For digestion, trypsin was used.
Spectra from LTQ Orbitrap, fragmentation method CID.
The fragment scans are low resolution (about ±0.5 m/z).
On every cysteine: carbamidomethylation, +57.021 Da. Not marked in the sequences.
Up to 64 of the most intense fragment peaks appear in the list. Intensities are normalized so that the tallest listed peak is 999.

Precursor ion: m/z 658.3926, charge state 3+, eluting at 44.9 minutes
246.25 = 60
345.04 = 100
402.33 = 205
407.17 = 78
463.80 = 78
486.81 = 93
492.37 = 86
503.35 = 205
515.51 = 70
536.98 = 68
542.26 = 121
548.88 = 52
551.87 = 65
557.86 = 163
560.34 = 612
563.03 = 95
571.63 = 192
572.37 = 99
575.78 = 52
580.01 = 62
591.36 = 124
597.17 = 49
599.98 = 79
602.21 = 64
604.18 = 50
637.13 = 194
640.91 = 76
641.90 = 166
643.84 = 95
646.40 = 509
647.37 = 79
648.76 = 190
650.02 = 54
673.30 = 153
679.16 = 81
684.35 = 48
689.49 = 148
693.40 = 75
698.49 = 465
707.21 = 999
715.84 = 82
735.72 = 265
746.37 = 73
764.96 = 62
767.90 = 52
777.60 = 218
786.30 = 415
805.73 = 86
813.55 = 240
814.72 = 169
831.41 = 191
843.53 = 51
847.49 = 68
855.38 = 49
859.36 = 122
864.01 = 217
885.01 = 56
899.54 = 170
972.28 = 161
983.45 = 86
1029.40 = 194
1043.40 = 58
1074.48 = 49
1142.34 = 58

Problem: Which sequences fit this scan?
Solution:
* ANKIYVGLLGLGTIGTGVAR | 99%

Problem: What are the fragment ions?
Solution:
ion	m/z
y2	246.25
y3	345.04
y4	402.33
y10-H2O(2+)	463.80
b9(2+)	486.81
y11-H2O(2+)	492.37
y5	503.35
b10(2+)	515.51
y6-H2O	542.26
y12-H2O(2+)	548.88
y12(2+)	557.86
y6	560.34
b11-H2O(2+)	563.03
b11(2+)	571.63
b13-H2O(2+)	641.90
y7	673.30
b6	689.49
b14-H2O(2+)	698.49
b14(2+)	707.21
b15(2+)	735.72
b7	746.37
y16-H2O(2+)	764.96
b16-H2O(2+)	777.60
b16(2+)	786.30
y9	831.41
b8	859.36
b10	1029.40

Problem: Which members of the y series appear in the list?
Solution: y2, y3, y4, y5, y6, y7, y9 and y12.

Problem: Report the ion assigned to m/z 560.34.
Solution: m/z 560.34 is identified as y6, representing the last 6 residues (GTGVAR), charge 1+.